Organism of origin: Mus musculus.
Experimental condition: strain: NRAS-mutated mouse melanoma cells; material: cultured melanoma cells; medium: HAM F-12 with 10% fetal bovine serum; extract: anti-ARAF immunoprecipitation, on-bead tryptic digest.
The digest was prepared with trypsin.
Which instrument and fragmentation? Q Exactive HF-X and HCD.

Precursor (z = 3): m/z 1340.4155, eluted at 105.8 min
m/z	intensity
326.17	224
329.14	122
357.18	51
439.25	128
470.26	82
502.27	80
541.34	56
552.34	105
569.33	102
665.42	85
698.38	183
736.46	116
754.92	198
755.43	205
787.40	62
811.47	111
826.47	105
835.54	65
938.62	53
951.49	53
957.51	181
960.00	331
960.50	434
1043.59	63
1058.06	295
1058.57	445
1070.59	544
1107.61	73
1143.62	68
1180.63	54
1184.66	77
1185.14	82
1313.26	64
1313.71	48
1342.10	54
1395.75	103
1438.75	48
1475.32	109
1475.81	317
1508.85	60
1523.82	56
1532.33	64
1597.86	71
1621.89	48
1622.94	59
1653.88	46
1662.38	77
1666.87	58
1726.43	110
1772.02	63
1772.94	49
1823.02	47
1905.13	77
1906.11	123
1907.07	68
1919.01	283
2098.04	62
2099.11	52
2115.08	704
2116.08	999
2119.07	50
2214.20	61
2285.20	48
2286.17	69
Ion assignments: {"y8": 1043.59, "y9 +H": 1180.63, "y11 +EE": 1438.75, "y16": 1919.01, "y16^2": 960.00, "y18 +PV": 2115.08, "y18^2": 1058.06, "y19 +V": 2214.20, "y19^2": 1107.61, "y20 +A": 2285.20, "y26^2": 1475.32, "b5": 470.26, "b6 +V": 569.33, "b8 +KE": 826.47, "b9 +M": 957.51, "b10 +I": 1070.59, "b13 +PLD": 1395.75, "b13^2": 698.38, "b14 +L": 1508.85, "b14^2": 754.92, "b15^2 +L": 811.47, "b18 +LAV": 1905.13, "y16-NH3^2": 951.49, "a6": 541.34, "int PLD": 326.17, "int NIE": 357.18, "int IPLD": 439.25, "int KEMI": 502.27, "int PLDLL": 552.34, "int PLDLLL": 665.42, "b14^2 13C": 755.43, "y16^2 13C": 960.50, "y18^2 13C": 1058.57, "y26^2 13C": 1475.81, "y18 13C": 2116.08}
Potential peptides:
#1 GILDAVKEMIPLDLLLAVPVPGVNIEEHLQLRQEEK (confidence 0.90)
Chemical formula: C181H304N46O54S
Calculated mass: 4018.2177 Da
Share of listed intensity explained: 78%
Bonds covered: 15 of 35
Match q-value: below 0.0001
From protein: E3 ubiquitin-protein ligase MYCBP2 (Mycbp2, Q7TPH6)
Protein positions: 827-862
Species: Mus musculus
Precursor neutral mass: 4018.225 Da
Residues whose order the peaks leave open: G1-A5, K7-E8, P11-D13, P19-V20, P21-I25, L29-K36